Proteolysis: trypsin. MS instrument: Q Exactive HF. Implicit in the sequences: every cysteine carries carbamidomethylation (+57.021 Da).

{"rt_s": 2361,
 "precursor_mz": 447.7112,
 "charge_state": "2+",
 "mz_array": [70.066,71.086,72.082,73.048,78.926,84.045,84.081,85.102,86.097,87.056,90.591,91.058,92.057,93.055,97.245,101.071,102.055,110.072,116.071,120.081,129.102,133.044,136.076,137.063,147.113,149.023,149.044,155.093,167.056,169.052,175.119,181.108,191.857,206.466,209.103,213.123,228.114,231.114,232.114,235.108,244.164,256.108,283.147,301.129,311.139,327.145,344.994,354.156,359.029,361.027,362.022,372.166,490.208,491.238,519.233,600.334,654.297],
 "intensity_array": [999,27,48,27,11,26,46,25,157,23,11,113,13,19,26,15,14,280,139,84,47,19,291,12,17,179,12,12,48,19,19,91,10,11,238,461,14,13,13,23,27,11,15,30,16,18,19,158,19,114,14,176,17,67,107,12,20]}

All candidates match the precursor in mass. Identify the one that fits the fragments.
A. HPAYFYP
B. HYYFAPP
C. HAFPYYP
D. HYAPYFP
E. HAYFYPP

(E)
The b and y ion matches total 1 for A, 3 for B, 2 for C, 3 for D and 5 for E.

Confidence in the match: 0.90
What each peak is:
imm P	70.066
imm H	110.072
y1	116.071
imm F	120.081
imm Y	136.076
a2	181.108
b2	209.103
y2	213.123
internal AY	235.108
internal YF	311.139
b3-H2O	354.156
b3	372.166
a4	491.238
b4	519.233